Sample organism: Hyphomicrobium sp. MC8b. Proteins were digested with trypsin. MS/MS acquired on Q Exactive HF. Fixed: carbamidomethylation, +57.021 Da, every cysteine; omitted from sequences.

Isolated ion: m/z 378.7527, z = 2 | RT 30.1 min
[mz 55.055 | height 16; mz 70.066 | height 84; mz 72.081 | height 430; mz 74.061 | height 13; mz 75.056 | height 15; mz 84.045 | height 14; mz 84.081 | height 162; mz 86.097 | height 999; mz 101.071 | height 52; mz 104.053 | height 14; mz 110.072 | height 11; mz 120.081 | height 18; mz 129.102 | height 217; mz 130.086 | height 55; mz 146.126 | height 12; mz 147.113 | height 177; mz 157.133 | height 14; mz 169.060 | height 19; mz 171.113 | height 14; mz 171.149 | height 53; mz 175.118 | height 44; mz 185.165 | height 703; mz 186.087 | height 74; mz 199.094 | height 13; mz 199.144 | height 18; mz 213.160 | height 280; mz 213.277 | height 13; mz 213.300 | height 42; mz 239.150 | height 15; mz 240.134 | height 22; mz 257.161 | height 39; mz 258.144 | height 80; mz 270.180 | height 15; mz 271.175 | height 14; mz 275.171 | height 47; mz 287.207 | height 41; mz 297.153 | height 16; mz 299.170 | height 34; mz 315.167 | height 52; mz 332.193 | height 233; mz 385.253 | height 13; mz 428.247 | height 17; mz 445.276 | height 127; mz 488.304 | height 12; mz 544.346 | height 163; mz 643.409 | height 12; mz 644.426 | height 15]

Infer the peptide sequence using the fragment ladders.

Precursor: m/z 378.7527; charge: 2+; neutral mass: 755.491 Da.

For the y series, read from the C-terminus and start from water plus a proton (19.018):
y1 147.113: +128.095 = K
y2 275.171: +128.058 = Q
y3 332.193: +57.022 = G
y4 445.276: +113.083 = L/I
y5 544.346: +99.070 = V
y6 643.409: +99.063 = V
Interval from the last y ion to the full peptide (MH+): 113.09 = L/I

LVVIGQK, calculated mass 755.491 Da, is the peptide that was matched. The ladders do not distinguish L from I.

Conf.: 0.99
What each peak is:
72.08  immonium V
84.05  immonium Q-NH3
84.08  immonium K-NH3
86.10  immonium L/I
101.07  immonium Q
129.10  y1-H2O
130.09  y1-NH3
147.11  y1
171.11  IG internal
171.15  VV-CO internal
185.17  a2
186.09  GQ internal
199.14  VV internal
213.16  b2
257.16  y2-H2O
258.14  y2-NH3
270.18  VIG internal
275.17  y2
299.17  IGQ internal
315.17  y3-NH3
332.19  y3
428.25  y4-NH3
445.28  y4
544.35  y5
643.41  y6